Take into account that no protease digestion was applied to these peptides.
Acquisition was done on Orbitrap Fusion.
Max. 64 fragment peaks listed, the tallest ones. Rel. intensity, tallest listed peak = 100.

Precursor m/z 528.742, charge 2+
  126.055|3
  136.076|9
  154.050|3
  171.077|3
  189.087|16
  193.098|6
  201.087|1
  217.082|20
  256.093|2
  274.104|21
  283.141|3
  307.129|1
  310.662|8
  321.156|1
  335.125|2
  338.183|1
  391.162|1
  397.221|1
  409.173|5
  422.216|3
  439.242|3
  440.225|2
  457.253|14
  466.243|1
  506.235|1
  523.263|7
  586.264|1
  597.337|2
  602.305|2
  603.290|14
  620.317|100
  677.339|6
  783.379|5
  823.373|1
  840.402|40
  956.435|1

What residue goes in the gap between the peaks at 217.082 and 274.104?
The gap amounts to 57.022; the matching residue is glycine (G) at residue mass 57.021.

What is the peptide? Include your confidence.
SEGYPGQRY
Probability correct: 0.99

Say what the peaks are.
136.076 -> immonium Y; 189.087 -> a2; 217.082 -> b2; 256.093 -> b3-H2O; 274.104 -> b3; 283.141 -> int. PGQ; 310.662 -> y5++; 321.156 -> y2-NH3; 338.183 -> y2; 439.242 -> int. PGQR; 466.243 -> y3; 506.235 -> y4-NH3; 523.263 -> y4; 603.290 -> y5-NH3; 620.317 -> y5; 783.379 -> y6; 823.373 -> y7-NH3; 840.402 -> y7

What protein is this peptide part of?
Serine hydroxymethyltransferase, cytosolic (SHMT1, P34896), residues 74 to 82.